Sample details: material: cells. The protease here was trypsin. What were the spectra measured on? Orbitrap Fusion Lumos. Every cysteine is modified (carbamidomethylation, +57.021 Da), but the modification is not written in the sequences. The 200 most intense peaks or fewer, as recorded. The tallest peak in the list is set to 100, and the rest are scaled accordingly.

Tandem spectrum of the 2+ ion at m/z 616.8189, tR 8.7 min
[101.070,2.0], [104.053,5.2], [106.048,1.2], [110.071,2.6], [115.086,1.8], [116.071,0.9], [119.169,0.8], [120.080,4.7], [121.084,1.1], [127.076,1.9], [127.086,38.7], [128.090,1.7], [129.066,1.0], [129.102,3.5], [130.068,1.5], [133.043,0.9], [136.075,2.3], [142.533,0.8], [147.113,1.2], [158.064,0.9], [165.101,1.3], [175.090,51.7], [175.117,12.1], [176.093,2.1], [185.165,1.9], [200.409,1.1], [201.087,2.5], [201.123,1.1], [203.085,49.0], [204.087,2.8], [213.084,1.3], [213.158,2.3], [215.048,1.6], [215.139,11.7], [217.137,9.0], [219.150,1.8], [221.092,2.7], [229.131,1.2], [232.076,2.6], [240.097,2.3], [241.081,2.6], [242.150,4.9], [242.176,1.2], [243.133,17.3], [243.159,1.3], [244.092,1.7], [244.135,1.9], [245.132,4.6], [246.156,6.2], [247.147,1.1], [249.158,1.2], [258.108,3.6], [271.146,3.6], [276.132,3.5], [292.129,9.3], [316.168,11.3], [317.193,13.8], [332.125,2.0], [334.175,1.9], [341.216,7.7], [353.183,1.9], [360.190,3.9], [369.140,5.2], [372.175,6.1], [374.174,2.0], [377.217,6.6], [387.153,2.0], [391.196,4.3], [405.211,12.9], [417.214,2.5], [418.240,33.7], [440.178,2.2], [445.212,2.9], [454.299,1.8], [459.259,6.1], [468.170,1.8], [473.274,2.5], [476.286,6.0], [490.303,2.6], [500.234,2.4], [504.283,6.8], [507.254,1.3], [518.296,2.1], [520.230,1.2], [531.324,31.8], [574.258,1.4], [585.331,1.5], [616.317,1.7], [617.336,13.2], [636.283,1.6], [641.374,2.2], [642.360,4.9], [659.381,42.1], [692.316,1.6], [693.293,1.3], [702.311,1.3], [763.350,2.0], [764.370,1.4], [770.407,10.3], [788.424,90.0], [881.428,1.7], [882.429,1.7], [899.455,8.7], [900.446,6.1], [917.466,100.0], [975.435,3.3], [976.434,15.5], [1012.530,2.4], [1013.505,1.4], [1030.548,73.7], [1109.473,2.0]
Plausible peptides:
* AMLEEQLTAAR	confident, 99%
Modifications: none | Calculated monoisotopic mass: 1231.6231 Da | Explained intensity: 73% | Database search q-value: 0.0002 | Stretches of unproven order: A1-M2
Peak labels: 175.117 y1, 246.156 y2, 317.193 y3, 418.240 y4, 531.324 y5, 659.381 y6, 788.424 y7, 917.466 y8, 1030.548 y9, 203.085 b2, 316.168 b3, 445.212 b4, 574.258 b5, 702.311 b6, 229.131 y2-NH3, 641.374 y6-H2O, 642.360 y6-NH3, 770.407 y7-H2O, 899.455 y8-H2O, 900.446 y8-NH3, 175.090 a2, 417.214 a4, 215.139 int. LT, 217.137 int. ML-CO, 240.097 int. EQ-H2O, 242.150 int. QL, 243.133 int. LE, 245.132 int. ML, 258.108 int. EQ, 369.140 int. EEQ-H2O, 372.175 int. LEE, 374.174 int. MLE, 387.153 int. EEQ, 500.234 int. LEEQ, 101.070 imm(Q), 104.053 imm(M), 176.093 a2 isotope, 204.087 b2 isotope, 244.135 int. LE isotope